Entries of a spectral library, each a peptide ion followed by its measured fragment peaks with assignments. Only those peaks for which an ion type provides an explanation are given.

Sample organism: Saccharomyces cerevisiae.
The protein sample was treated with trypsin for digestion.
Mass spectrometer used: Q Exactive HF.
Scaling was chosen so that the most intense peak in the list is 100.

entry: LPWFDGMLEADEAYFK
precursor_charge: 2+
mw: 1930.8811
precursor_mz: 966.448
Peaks
  136.076:49 imm(Y)
  147.113:31 y1
  159.092:100 imm(W)
  183.149:39 a2
  211.144:48 b2
  294.181:50 y2
  304.095:12 int. DGM
  314.170:7 int. LEA
  316.114:30 int. EAD
  320.125:8 int. FDG
  364.149:8 int. EAY
  431.208:10 int. PWF
  457.243:25 y3
  528.281:29 y4
  546.232:23 int. PWFD
  657.324:13 y5
  843.389:27 y7
  972.431:30 y8
  1273.578:13 y11
  1535.682:10 y13
//
How sure: 99%

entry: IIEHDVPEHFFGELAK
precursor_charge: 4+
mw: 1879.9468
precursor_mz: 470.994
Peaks
  130.086:100 y1-NH3
  147.113:92 y1
  199.180:67 a2
  218.150:90 y2
  300.155:45 int. GEL
  331.233:42 y3
  334.139:30 int. FGE
  352.162:71 int. HDV
  364.125:92 int. EHD-H2O
  380.192:24 int. IEH
  382.135:75 int. EHD
  474.750:31 y8(2+)
  481.205:45 int. EHDV
  495.220:64 int. IEHD
  511.228:22 int. PEHF
  517.297:41 y5
  608.303:23 b5
  664.366:77 y6
  707.371:20 b6
  715.317:32 int. PEHFFG
  811.434:66 y7
  948.492:18 y8
//
How sure: 99%